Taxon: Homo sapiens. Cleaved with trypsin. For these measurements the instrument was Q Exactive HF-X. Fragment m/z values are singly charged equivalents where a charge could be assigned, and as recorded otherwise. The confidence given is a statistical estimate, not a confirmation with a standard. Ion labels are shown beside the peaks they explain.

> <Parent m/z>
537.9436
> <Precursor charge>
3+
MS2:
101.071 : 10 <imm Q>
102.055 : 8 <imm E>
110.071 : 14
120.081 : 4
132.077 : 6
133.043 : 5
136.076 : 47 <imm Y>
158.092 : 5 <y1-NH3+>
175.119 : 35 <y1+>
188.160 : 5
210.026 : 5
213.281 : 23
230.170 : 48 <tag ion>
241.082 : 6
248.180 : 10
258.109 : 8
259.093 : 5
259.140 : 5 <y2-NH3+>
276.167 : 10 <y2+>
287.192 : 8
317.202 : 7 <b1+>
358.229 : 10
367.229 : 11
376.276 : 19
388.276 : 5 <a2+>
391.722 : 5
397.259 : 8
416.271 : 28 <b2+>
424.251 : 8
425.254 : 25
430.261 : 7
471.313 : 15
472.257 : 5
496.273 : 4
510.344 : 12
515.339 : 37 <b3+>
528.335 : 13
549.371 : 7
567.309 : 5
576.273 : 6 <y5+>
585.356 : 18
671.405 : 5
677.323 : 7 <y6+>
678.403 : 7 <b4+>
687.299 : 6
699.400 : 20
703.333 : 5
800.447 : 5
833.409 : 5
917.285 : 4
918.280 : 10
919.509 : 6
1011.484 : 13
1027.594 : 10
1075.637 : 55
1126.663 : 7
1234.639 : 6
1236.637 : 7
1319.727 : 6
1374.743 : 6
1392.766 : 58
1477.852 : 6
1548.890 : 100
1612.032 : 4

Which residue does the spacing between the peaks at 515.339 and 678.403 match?
The distance between the peaks is 163.064, which fits the residue mass of tyrosine (Y), 163.063.

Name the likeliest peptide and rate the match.
1. [TMT6plex]-SVVYQETNGETR (99%)

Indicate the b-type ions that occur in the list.
b1, b2, b3 and b4.

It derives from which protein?
Phosphoribosyl pyrophosphate synthase-associated protein 1 (PRPSAP1, Q14558), residues 37 to 48.

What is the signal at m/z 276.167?
m/z 276.167, ion y2+, the last 2 residues (TR), charge 1+.

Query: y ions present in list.
y1, y2, y5 and y6.